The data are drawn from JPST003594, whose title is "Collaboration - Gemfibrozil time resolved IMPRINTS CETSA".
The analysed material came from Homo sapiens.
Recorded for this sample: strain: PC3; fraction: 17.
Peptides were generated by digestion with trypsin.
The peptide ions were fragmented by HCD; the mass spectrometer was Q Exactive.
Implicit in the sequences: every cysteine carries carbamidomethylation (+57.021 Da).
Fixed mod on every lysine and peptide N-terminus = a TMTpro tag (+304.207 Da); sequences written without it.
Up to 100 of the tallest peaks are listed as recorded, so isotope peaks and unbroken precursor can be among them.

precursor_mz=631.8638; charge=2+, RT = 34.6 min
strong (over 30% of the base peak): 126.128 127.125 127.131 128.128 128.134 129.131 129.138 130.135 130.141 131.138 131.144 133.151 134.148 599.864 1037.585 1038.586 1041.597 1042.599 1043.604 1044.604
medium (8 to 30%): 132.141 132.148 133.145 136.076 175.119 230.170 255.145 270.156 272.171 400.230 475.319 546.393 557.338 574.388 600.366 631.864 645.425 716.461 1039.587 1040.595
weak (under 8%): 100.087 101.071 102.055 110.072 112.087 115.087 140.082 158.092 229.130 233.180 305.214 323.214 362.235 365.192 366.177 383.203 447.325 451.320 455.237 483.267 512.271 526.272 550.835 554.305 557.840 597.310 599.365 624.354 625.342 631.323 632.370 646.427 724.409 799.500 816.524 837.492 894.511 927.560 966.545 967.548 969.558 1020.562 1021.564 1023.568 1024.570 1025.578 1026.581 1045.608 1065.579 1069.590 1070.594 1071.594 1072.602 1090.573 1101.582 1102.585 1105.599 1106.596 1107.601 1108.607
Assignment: GLVAAM(ox)QPR - 99%
Elemental formula: C48[13C]7H96N14[15N]2O15S | Mass error: -0.5 ppm | Protein: 26S proteasome non-ATPase regulatory subunit 2 (PSMD2, Q13200) | Position in protein: 820-828
Ion assignments: reporter at 134.15 | prec-CH4SO^2 at 599.86 | reporter at 128.13 | reporter at 130.14 | reporter at 131.14 | reporter at 127.13 | reporter at 129.13 | reporter at 128.13 | reporter at 129.14 | reporter at 127.13 | reporter at 126.13 | reporter at 133.15 | reporter at 131.14 | reporter at 130.14 | reporter at 133.15 | reporter at 132.14 | reporter at 132.15 | prec-CH4SO^2+i at 600.37 | y2-NH3 at 255.15 | b4 at 645.43 | b3 at 574.39 | y2 at 272.17 | b5 at 716.46 | prec^2 at 631.86 | b2 at 475.32 | a3 at 546.39 | y1 at 175.12 | y3 at 400.23 | b1 at 362.24 | y7-CH4SO at 724.41 | b6-CH4SO at 799.50 | y6-CH4SO at 625.34 | immonium Q at 101.07 | y1-NH3 at 158.09 | a2 at 447.33 | b7-CH4SO at 927.56 | immonium R-NH3 at 112.09 | tag ion at 305.21 | y3-NH3 at 383.20 | prec^2+i at 632.37 | b8-H2O+i at 1071.59 | b8-H2O at 1070.59 | b8-H2O+2i at 1072.60 | b4+i at 646.43 | y4-CH4SO at 483.27 | y8-CH4SO at 837.49 | y5-CH4SO at 554.31